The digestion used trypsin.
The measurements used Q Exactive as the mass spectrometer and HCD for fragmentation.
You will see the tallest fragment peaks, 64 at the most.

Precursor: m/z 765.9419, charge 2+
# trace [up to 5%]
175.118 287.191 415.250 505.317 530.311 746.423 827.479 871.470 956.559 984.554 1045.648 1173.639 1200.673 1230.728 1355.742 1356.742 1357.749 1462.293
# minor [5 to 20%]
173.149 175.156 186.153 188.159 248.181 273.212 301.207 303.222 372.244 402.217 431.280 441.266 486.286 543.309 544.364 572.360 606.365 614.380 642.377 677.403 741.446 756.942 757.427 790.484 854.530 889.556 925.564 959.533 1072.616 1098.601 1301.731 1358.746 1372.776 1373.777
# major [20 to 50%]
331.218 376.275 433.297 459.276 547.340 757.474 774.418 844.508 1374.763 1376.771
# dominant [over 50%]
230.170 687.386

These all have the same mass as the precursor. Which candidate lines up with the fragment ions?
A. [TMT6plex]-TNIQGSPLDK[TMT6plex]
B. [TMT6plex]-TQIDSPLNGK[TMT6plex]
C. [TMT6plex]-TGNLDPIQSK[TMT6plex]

Choice B, [TMT6plex]-TQIDSPLNGK[TMT6plex]. b and y ions with a match: 3 for A, 16 for B and 3 for C.

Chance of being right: 90%
Annotation: 376.275 y1 | 433.297 y2 | 547.340 y3 | 757.474 y5 | 844.508 y6 | 959.533 y7 | 1072.616 y8 | 1200.673 y9 | 331.218 b1 | 459.276 b2 | 572.360 b3 | 687.386 b4 | 774.418 b5 | 871.470 b6 | 984.554 b7 | 1098.601 b8 | 530.311 y3-NH3 | 827.479 y6-NH3 | 441.266 b2-H2O | 303.222 a1 | 431.280 a2 | 544.364 a3 | 746.423 a5 | 956.559 a7 | 756.942 p-H2O^2 | 757.427 p-NH3^2 | 230.170 tag ion
Likely interfering peptide: [TMT6plex]-AANGVVLATEK[TMT6plex] [z=2] - 372.244 b2 | 486.286 b3 | 505.317 y2 | 543.309 b4 | 606.365 y3 | 642.377 b5 | 677.403 y4 | 741.446 b6 | 790.484 y5 | 854.530 b7 | 889.556 y6 | 925.564 b8 | 1045.648 y8 | 1230.728 y10